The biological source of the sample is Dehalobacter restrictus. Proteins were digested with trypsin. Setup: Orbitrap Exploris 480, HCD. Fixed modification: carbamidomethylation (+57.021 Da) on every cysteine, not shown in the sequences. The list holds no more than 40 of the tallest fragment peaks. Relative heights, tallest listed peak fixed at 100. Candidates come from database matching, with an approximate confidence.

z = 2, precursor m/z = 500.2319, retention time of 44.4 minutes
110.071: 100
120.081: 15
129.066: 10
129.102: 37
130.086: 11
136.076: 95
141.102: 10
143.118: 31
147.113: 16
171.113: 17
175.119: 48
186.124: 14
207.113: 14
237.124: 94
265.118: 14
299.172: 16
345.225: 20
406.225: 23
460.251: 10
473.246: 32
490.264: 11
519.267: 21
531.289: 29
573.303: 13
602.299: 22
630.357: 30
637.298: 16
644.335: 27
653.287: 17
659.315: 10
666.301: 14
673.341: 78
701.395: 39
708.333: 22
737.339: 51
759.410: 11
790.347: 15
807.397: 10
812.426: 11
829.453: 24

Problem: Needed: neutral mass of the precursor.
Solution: Result 998.449 Da; calc: (m/z − 1.00728) × 2.

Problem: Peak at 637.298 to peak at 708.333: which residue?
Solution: The difference is 71.035, which corresponds to alanine (A), residue mass 71.037.

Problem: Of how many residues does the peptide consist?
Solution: Residues: 9.

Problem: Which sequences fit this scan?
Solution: GAYAM(+15.99)DISR (0.99)

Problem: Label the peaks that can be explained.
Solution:
- 136.08: Imm-Y
- 237.12: y4-NH3++
- 175.12: y1
- 644.34: y6-CH4SO
- 708.33: y6
- 637.30: y5
- 573.30: y5-CH4SO
- 490.26: y4
- 807.40: y7-CH4SO
- 129.07: b2
Further peaks fit a co-eluting peptide: AVQAVADAVR (2+), giving b2 171.11, b3 299.17, y3 345.23, y4 460.25, y5 531.29, y6 630.36, y7 701.40, y8 829.45